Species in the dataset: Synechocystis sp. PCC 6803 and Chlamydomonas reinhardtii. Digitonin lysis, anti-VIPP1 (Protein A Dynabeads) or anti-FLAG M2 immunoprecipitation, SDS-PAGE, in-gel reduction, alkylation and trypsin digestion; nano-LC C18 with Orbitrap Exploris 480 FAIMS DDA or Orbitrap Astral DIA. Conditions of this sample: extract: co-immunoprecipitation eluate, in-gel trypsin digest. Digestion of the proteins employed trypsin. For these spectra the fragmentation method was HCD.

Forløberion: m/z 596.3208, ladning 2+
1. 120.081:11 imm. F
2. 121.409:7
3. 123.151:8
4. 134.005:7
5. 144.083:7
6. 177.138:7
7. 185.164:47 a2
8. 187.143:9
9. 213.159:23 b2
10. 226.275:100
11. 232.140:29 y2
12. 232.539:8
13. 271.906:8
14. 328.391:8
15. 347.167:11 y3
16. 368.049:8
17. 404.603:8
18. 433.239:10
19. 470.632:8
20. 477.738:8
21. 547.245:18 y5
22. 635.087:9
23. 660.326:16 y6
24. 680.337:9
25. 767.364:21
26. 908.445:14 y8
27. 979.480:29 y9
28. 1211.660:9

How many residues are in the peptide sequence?
It has 11 residues.

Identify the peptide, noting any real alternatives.
  LVATFLEAN(+0.98)GR (99%)

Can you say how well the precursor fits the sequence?
That is an error of -2.1 ppm, since the calculated m/z is 596.3220.